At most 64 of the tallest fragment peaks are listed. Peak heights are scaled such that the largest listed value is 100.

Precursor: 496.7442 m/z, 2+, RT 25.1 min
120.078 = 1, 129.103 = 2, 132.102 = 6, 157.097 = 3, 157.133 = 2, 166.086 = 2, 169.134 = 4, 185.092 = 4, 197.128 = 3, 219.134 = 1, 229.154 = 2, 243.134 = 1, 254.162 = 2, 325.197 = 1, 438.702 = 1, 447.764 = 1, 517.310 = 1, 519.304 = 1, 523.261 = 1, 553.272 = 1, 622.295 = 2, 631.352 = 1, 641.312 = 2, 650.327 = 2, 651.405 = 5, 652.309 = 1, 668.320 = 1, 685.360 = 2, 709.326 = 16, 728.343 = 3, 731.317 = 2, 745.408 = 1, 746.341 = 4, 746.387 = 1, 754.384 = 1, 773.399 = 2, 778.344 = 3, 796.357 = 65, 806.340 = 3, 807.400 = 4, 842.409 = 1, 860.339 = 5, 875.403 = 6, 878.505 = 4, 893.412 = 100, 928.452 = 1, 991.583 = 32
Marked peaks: 166.086 = y1, 523.261 = y4, 652.309 = y5, 709.326 = y6, 796.357 = y7, 893.412 = y8, 197.128 = b2, 778.344 = y7-H2O, 875.403 = y8-H2O, 169.134 = a2, 157.097 = int(PS-CO), 185.092 = int(PS), 120.078 = imm(F)
Match: VPSGERNSF
Reliability: 0.99
Calculated monoisotopic mass: 991.4723 Da
Precursor error: +1.5 ppm
Cleavages seen: 6 of 8
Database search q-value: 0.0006
Protein: Lysine-specific demethylase 4C (KDM4C, Q9H3R0)
Protein positions: 547-555
Species: Homo sapiens
Measured neutral mass: 991.474 Da
Residues whose order the peaks leave open: R6-S8

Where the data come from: Origin (species): Homo sapiens. Experimental condition: strain: C1R.B*07:02; material: B-lymphoblastoid cells; genotype: transfected with HLA-B*07:02; treatment: uninfected; extract: HLA class I peptides immunopurified with W6/32 antibody; fraction: pool 8. Protease digestion: not performed. The measurements were made on Q Exactive.